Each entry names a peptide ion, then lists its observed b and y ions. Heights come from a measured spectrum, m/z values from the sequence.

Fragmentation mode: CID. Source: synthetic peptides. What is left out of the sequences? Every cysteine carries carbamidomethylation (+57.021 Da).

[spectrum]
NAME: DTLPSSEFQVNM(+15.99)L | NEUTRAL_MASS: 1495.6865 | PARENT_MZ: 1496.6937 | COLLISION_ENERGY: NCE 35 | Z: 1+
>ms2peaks
picco 427.219: 0.01 = b(4)
picco 492.249: 0.03 = y(4)
picco 514.251: 0.02 = b(5)
picco 601.283: 0.01 = b(6)
picco 620.307: 0.17 = y(5)
picco 730.325: 0.04 = b(7)
picco 767.376: 0.22 = y(6)
picco 877.394: 0.06 = b(8)
picco 896.418: 0.04 = y(7)
picco 983.450: 0.08 = y(8)
picco 1005.452: 0.19 = b(9)
picco 1070.482: 0.15 = y(9)
picco 1104.521: 0.78 = b(10)
picco 1167.535: 1.00 = y(10)
picco 1218.564: 0.12 = b(11)
picco 1280.619: 0.12 = y(11)
picco 1365.599: 0.13 = b(12)
picco 1381.667: 0.02 = y(12)

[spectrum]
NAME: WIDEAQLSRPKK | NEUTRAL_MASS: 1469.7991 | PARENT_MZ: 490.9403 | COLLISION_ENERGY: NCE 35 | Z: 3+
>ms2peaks
picco 138.108: 0.01 = y(2)^2+
picco 147.113: 0.02 = y(1)
picco 264.684: 0.01 = y(4)^2+
picco 275.208: 0.01 = y(2)
picco 300.171: 0.13 = b(2)
picco 308.200: 0.01 = y(5)^2+
picco 364.742: 0.02 = y(6)^2+
picco 372.261: 0.02 = y(3)
picco 415.198: 0.01 = b(3)
picco 428.772: 0.04 = y(7)^2+
picco 464.290: 0.01 = y(8)^2+
picco 528.362: 0.01 = y(4)
picco 528.812: 0.09 = y(9)^2+
picco 544.240: 0.02 = b(4)
picco 550.280: 0.01 = b(9)^2+
picco 586.325: 1.00 = y(10)^2+
picco 615.277: 0.01 = b(5)
picco 615.394: 0.01 = y(5)
picco 642.867: 0.20 = y(11)^2+
picco 662.854: 0.09 = b(11)^2+
picco 728.478: 0.01 = y(6)
picco 743.336: 0.01 = b(6)
picco 856.420: 0.01 = b(7)
picco 856.536: 0.01 = y(7)
picco 927.573: 0.01 = y(8)
picco 943.452: 0.01 = b(8)
picco 1056.616: 0.01 = y(9)
picco 1099.553: 0.01 = b(9)
picco 1196.606: 0.01 = b(10)

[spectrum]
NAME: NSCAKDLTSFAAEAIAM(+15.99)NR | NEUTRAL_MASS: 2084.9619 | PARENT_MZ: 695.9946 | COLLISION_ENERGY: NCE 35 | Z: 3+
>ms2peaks
picco 254.121: 0.01 = y(4)^2+
picco 281.126: 0.01 = b(5)^2+
picco 289.162: 0.18 = y(2)
picco 346.181: 0.01 = y(6)^2+
picco 362.113: 0.08 = b(3)
picco 395.182: 0.01 = b(7)^2+
picco 410.703: 0.01 = y(7)^2+
picco 433.150: 0.03 = b(4)
picco 436.197: 0.65 = y(3)
picco 445.705: 0.01 = b(8)^2+
picco 446.221: 0.05 = y(8)^2+
picco 481.740: 0.02 = y(9)^2+
picco 489.221: 0.07 = b(9)^2+
picco 507.234: 1.00 = y(4)
picco 555.274: 0.04 = y(10)^2+
picco 561.245: 0.38 = b(5)
picco 598.274: 0.32 = b(11)^2+
picco 598.790: 0.32 = y(11)^2+
picco 620.318: 0.64 = y(5)
picco 633.793: 0.33 = b(12)^2+
picco 649.314: 0.03 = y(12)^2+
picco 691.356: 0.04 = y(6)
picco 705.856: 0.08 = y(13)^2+
picco 733.833: 0.78 = b(14)^2+
picco 789.356: 0.09 = b(7)
picco 790.375: 0.75 = b(15)^2+
picco 820.398: 0.27 = y(7)
picco 825.893: 0.67 = b(16)^2+
picco 890.404: 0.20 = b(8)
picco 891.435: 0.29 = y(8)
picco 899.411: 0.36 = b(17)^2+
picco 942.951: 0.02 = y(17)^2+
picco 956.432: 0.22 = b(18)^2+
picco 962.472: 0.05 = y(9)
picco 977.436: 0.07 = b(9)
picco 986.467: 0.03 = y(18)^2+
picco 1109.541: 0.02 = y(10)
picco 1124.504: 0.06 = b(10)
picco 1195.541: 0.07 = b(11)
picco 1196.573: 0.04 = y(11)
picco 1266.578: 0.02 = b(12)
picco 1395.621: 0.01 = b(13)
picco 1410.705: 0.01 = y(13)
picco 1466.658: 0.01 = b(14)
picco 1579.742: 0.01 = b(15)
picco 1650.779: 0.01 = b(16)
picco 1653.827: 0.01 = y(15)

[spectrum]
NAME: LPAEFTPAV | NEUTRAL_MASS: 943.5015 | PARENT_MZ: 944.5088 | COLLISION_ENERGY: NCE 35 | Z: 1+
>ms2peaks
picco 282.181: 0.01 = b(3)
picco 286.176: 0.06 = y(3)
picco 387.224: 0.10 = y(4)
picco 411.224: 0.09 = b(4)
picco 534.292: 0.03 = y(5)
picco 558.292: 0.18 = b(5)
picco 659.340: 1.00 = b(6)
picco 663.335: 0.04 = y(6)
picco 734.372: 0.03 = y(7)
picco 756.393: 0.05 = b(7)
picco 827.430: 0.40 = b(8)
picco 831.425: 0.08 = y(8)

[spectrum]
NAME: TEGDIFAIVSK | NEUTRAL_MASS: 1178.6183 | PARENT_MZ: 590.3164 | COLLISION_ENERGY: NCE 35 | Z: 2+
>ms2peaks
picco 231.098: 0.21 = b(2)
picco 234.145: 0.06 = y(2)
picco 259.171: 0.01 = y(5)^2+
picco 288.119: 0.02 = b(3)
picco 333.213: 0.13 = y(3)
picco 389.247: 0.01 = y(7)^2+
picco 403.146: 0.09 = b(4)
picco 446.297: 0.07 = y(4)
picco 475.271: 0.01 = y(9)^2+
picco 516.230: 0.13 = b(5)
picco 517.334: 0.12 = y(5)
picco 539.793: 0.01 = y(10)^2+
picco 663.298: 0.05 = b(6)
picco 664.403: 0.40 = y(6)
picco 734.336: 0.03 = b(7)
picco 777.487: 0.16 = y(7)
picco 847.420: 0.09 = b(8)
picco 892.514: 0.06 = y(8)
picco 946.488: 0.07 = b(9)
picco 949.535: 1.00 = y(9)
picco 1033.520: 0.01 = b(10)
picco 1078.578: 0.01 = y(10)

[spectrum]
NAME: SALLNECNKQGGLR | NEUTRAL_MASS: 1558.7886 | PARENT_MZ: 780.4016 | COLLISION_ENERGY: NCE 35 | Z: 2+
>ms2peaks
picco 272.160: 0.19 = b(3)
picco 288.203: 0.03 = y(2)
picco 345.224: 0.06 = y(3)
picco 385.245: 0.08 = b(4)
picco 402.246: 0.42 = y(4)
picco 466.740: 0.04 = y(8)^2+
picco 499.287: 0.04 = b(5)
picco 530.305: 0.47 = y(5)
picco 531.261: 0.16 = y(9)^2+
picco 579.782: 0.17 = b(10)^2+
picco 588.283: 0.50 = y(10)^2+
picco 608.293: 0.01 = b(11)^2+
picco 628.330: 0.10 = b(6)
picco 636.804: 0.14 = b(12)^2+
picco 644.825: 0.81 = y(11)^2+
picco 658.399: 0.24 = y(6)
picco 693.346: 0.06 = b(13)^2+
picco 701.367: 0.90 = y(12)^2+
picco 736.886: 0.12 = y(13)^2+
picco 772.442: 0.45 = y(7)
picco 788.361: 0.01 = b(7)
picco 902.404: 0.03 = b(8)
picco 932.473: 0.74 = y(8)
picco 1030.499: 0.07 = b(9)
picco 1061.516: 0.54 = y(9)
picco 1158.557: 0.53 = b(10)
picco 1175.559: 1.00 = y(10)
picco 1215.579: 0.04 = b(11)
picco 1272.600: 0.06 = b(12)
picco 1288.643: 0.21 = y(11)
picco 1385.684: 0.07 = b(13)
picco 1401.727: 0.02 = y(12)

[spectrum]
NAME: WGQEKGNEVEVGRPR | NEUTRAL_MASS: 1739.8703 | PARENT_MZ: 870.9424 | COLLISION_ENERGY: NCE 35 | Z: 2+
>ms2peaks
picco 272.172: 0.18 = y(2)
picco 372.167: 0.15 = b(3)
picco 428.273: 0.30 = y(3)
picco 465.209: 0.03 = b(8)^2+
picco 471.262: 0.03 = y(8)^2+
picco 485.294: 0.14 = y(4)
picco 501.209: 0.25 = b(4)
picco 528.283: 0.05 = y(9)^2+
picco 556.794: 0.08 = y(10)^2+
picco 579.265: 0.04 = b(10)^2+
picco 584.363: 1.00 = y(5)
picco 620.841: 0.94 = y(11)^2+
picco 629.304: 0.22 = b(5)
picco 657.310: 0.18 = b(12)^2+
picco 685.363: 0.21 = y(12)^2+
picco 686.326: 0.15 = b(6)
picco 713.405: 0.18 = y(6)
picco 735.360: 0.20 = b(13)^2+
picco 749.392: 0.21 = y(13)^2+
picco 777.903: 0.33 = y(14)^2+
picco 800.369: 0.22 = b(7)
picco 812.474: 0.59 = y(7)
picco 929.411: 0.21 = b(8)
picco 941.516: 0.08 = y(8)
picco 1028.480: 0.18 = b(9)
picco 1055.559: 0.10 = y(9)
picco 1112.581: 0.43 = y(10)
picco 1157.522: 0.58 = b(10)
picco 1240.676: 0.18 = y(11)
picco 1256.591: 0.16 = b(11)
picco 1313.612: 0.04 = b(12)
picco 1469.713: 0.38 = b(13)
picco 1566.766: 0.09 = b(14)

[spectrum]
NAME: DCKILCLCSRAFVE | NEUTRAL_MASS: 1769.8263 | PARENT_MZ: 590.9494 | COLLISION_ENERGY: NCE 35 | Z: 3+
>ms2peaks
picco 247.129: 0.06 = y(2)
picco 259.126: 0.01 = b(4)^2+
picco 276.065: 0.01 = b(2)
picco 311.171: 0.01 = y(5)^2+
picco 394.197: 0.01 = y(3)
picco 395.683: 0.01 = b(6)^2+
picco 404.160: 0.01 = b(3)
picco 434.703: 0.01 = y(7)^2+
picco 452.225: 0.02 = b(7)^2+
picco 465.234: 0.01 = y(4)
picco 491.245: 0.01 = y(8)^2+
picco 517.244: 0.03 = b(4)
picco 532.240: 0.04 = b(8)^2+
picco 571.260: 0.03 = y(9)^2+
picco 575.756: 0.03 = b(9)^2+
picco 621.336: 0.01 = y(5)
picco 627.802: 0.01 = y(10)^2+
picco 630.328: 0.02 = b(5)
picco 653.807: 0.06 = b(10)^2+
picco 684.344: 0.01 = y(11)^2+
picco 689.325: 0.10 = b(11)^2+
picco 708.367: 0.05 = y(6)
picco 748.392: 0.05 = y(12)^2+
picco 762.860: 0.54 = b(12)^2+
picco 790.359: 0.02 = b(6)
picco 812.394: 1.00 = b(13)^2+
picco 828.407: 0.01 = y(13)^2+
picco 868.398: 0.03 = y(7)
picco 903.443: 0.01 = b(7)
picco 981.482: 0.01 = y(8)
picco 1063.473: 0.01 = b(8)
picco 1141.513: 0.01 = y(9)
picco 1367.681: 0.01 = y(11)

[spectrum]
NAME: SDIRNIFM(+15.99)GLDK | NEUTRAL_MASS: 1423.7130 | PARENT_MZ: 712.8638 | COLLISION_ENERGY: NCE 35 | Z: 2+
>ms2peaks
picco 203.066: 0.01 = b(2)
picco 262.140: 0.02 = y(2)
picco 316.150: 0.01 = b(3)
picco 350.193: 0.01 = b(6)^2+
picco 375.224: 0.01 = y(3)
picco 420.220: 0.01 = y(7)^2+
picco 432.245: 0.02 = y(4)
picco 472.251: 0.01 = b(4)
picco 477.242: 0.01 = y(8)^2+
picco 497.245: 0.02 = b(8)^2+
picco 555.292: 0.02 = y(9)^2+
picco 582.298: 0.02 = b(10)^2+
picco 586.294: 0.01 = b(5)
picco 611.834: 1.00 = y(10)^2+
picco 639.811: 0.01 = b(11)^2+
picco 669.348: 0.03 = y(11)^2+
picco 699.378: 0.05 = b(6)
picco 726.349: 0.02 = y(6)
picco 839.433: 0.01 = y(7)
picco 846.447: 0.02 = b(7)
picco 953.476: 0.02 = y(8)
picco 993.482: 0.02 = b(8)
picco 1050.504: 0.01 = b(9)
picco 1109.577: 0.01 = y(9)
picco 1163.588: 0.03 = b(10)
picco 1222.661: 0.01 = y(10)
picco 1278.615: 0.04 = b(11)

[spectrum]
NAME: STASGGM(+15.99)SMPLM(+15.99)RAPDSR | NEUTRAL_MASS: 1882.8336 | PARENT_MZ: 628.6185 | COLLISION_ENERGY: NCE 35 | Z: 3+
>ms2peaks
picco 189.087: 0.02 = b(2)
picco 189.093: 0.02 = y(3)^2+
picco 237.619: 0.01 = y(4)^2+
picco 260.124: 0.01 = b(3)
picco 262.151: 0.23 = y(2)
picco 273.138: 0.01 = y(5)^2+
picco 347.156: 0.04 = b(4)
picco 351.188: 0.02 = y(6)^2+
picco 377.178: 0.01 = y(3)
picco 404.178: 0.02 = b(5)
picco 461.199: 0.01 = b(6)
picco 474.231: 0.02 = y(4)
picco 481.248: 0.02 = y(8)^2+
picco 529.774: 0.52 = y(9)^2+
picco 545.268: 0.04 = y(5)
picco 595.294: 0.15 = y(10)^2+
picco 608.234: 0.20 = b(7)
picco 638.810: 0.15 = y(11)^2+
picco 670.294: 0.02 = b(13)^2+
picco 695.266: 0.02 = b(8)
picco 701.369: 0.01 = y(6)
picco 705.812: 0.07 = b(14)^2+
picco 712.328: 0.08 = y(12)^2+
picco 740.839: 0.28 = y(13)^2+
picco 754.339: 0.02 = b(15)^2+
picco 769.350: 0.63 = y(14)^2+
picco 811.852: 0.28 = b(16)^2+
picco 812.866: 1.00 = y(15)^2+
picco 826.307: 0.09 = b(9)
picco 848.384: 0.86 = y(16)^2+
picco 848.404: 0.86 = y(7)
picco 855.368: 0.03 = b(17)^2+
picco 898.908: 0.02 = y(17)^2+
picco 923.360: 0.01 = b(10)
picco 961.488: 0.01 = y(8)
picco 1036.444: 0.01 = b(11)
picco 1058.541: 0.01 = y(9)
picco 1183.479: 0.01 = b(12)
picco 1276.614: 0.01 = y(11)